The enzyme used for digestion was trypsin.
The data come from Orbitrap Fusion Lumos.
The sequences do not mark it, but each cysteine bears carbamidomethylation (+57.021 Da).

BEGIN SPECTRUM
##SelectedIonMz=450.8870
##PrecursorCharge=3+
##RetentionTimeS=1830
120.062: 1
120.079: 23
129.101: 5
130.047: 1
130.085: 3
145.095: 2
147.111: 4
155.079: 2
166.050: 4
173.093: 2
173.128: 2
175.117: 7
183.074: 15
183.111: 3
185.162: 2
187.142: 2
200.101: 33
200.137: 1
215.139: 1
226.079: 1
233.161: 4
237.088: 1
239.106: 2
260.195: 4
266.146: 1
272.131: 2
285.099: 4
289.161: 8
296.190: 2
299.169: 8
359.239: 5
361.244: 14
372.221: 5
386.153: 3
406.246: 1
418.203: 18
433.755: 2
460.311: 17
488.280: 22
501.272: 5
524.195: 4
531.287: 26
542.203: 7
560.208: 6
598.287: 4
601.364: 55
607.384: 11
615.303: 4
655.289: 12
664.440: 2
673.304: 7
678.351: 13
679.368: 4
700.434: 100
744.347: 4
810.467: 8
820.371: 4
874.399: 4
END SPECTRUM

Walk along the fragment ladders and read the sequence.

From precursor m/z 450.8870 and charge 3+, the neutral mass comes to 1349.639 Da.

The y ions, taken from the C-terminus, build up from water plus a proton (19.018):
y1 175.117: +156.099 = R
y2 289.161: +114.044 = N
y3 418.203: +129.042 = E
y4 531.287: +113.084 = L/I
y5 678.351: +147.064 = F
Difference between MH+ and the last y ion: 672.30 = an unassigned stretch

b ladder from the N-terminus, baseline proton = 1.007:
b2 285.099: +284.092 = maybe H + M(+15.99); order not shown
b3 386.153: +101.054 = T
b5 560.208: +174.055 = maybe S + S
b6 673.304: +113.096 = L/I
b7 820.371: +147.067 = F

Sequence with mass gaps: <gap 284.092>T<gap 174.055>LFLENR. L is written for L/I.

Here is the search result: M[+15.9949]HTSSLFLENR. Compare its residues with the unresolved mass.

284.092 = M[+15.9949]H (calculated 284.094)
174.055 = SS (calculated 174.064)
The peptide's calculated mass is 1349.640 Da.

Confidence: high, 99%
Annotated peaks: 120.079 imm(F), 175.117 y1+, 266.146 y4++, 272.131 y2-NH3+, 285.099 b2+, 289.161 y2+, 386.153 b3+, 418.203 y3+, 531.287 y4+, 542.203 b5-H2O+, 560.208 b5+, 655.289 b6-H2O+, 673.304 b6+, 678.351 y5+, 820.371 b7+